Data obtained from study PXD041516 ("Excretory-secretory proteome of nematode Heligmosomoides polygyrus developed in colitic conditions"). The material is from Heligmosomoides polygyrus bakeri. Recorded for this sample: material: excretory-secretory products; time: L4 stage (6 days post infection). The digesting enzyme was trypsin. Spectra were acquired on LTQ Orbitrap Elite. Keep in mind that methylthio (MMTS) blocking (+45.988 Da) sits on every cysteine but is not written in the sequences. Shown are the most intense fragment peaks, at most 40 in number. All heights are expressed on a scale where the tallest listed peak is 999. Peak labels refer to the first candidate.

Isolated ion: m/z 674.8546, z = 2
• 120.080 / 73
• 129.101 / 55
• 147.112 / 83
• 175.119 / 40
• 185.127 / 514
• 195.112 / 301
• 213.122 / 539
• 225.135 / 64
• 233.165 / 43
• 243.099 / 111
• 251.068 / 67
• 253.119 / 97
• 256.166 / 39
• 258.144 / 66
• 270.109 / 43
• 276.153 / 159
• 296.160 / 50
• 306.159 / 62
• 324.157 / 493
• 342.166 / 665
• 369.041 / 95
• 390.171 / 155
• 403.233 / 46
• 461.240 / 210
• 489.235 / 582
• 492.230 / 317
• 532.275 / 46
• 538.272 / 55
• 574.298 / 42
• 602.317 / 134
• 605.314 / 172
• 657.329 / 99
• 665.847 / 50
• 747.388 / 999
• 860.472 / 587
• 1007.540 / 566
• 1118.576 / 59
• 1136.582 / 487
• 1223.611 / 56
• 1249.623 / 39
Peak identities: 147.112 (y1 +K), 276.153 (y2 +E), 492.230 (y4 +TD), 605.314 (y5 +I), 747.388 (y7 +AA), 860.472 (y8 +I), 1007.540 (y9 +F), 1136.582 (y10 +E), 1223.611 (y11 +S), 213.122 (b2 +(+26)-VS), 342.166 (b3 +E), 489.235 (b4 +F), 602.317 (b5 +I), 129.101 (y1-H2O), 258.144 (y2-H2O), 1118.576 (y10-H2O), 195.112 (b2-H2O), 324.157 (b3-H2O), 185.127 (a2), 461.240 (a4), 665.847 (precursor-H2O^2+), 256.166 (IAA internal), 403.233 (FIAA internal), 120.080 (imm(F))
Peptide: (+26)-VSEFIAAITDEK
Confidence in the match: 85%
Calculated monoisotopic mass: 1347.6922 Da
Precursor error: +1.8 ppm
Explained intensity: 87%
Bond coverage: 9 of 11
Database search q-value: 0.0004
Precursor neutral mass: 1347.695 Da
Residues whose order the peaks leave open: T9-D10